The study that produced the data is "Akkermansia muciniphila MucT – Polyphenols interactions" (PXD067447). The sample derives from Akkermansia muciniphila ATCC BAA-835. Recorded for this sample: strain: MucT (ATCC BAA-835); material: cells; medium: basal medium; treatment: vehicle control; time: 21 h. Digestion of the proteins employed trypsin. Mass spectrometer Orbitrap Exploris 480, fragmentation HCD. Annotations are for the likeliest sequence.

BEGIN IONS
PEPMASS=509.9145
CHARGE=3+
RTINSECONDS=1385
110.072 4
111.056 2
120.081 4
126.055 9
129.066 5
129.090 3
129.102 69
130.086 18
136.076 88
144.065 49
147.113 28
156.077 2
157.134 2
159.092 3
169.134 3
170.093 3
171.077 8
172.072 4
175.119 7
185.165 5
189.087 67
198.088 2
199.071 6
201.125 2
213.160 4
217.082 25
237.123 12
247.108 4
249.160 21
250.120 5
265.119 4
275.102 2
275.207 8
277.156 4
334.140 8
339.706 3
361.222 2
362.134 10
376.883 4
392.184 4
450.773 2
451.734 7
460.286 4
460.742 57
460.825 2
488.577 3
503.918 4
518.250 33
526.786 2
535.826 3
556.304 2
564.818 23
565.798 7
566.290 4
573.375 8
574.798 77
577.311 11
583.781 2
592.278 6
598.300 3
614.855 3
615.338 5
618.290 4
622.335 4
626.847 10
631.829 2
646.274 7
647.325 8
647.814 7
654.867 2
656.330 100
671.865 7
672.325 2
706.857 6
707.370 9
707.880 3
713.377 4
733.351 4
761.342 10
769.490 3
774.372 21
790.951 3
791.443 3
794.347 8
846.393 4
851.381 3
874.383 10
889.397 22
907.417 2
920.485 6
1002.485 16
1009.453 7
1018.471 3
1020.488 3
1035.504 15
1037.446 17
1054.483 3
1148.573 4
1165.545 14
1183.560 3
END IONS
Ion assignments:
y1-18	129.102
y1-17	130.086
imm. Y	136.076
y1	147.113
imm. W	159.092
a2	189.087
b2-18	199.071
b2	217.082
int(TY-28)	237.123
int(TY-18)	247.108
int(YL-28)	249.160
int(TY)	265.119
y2	275.207
int(YL)	277.156
b3-18	362.134
int(YLD)	392.184
y7-18^2	451.734
y7^2	460.742
y9-18^2	565.798
y9-17^2	566.290
y9^2	574.798
y10-18^2	647.325
y10-17^2	647.814
y10^2	656.330
y11^2	706.857
y7	920.485
y8-17	1018.471
y8	1035.504
Suggested sequence: DTYLDMRDGWKK, probability 0.99
Calculated monoisotopic mass: 1526.7188 Da; Precursor error: +1.9 ppm; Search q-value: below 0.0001; Source protein: Beta-galactosidase (Amuc_1686, B2UM60); Position in protein: 542-553; Taxon: Akkermansia muciniphila; Residues whose order the peaks leave open: M6-W10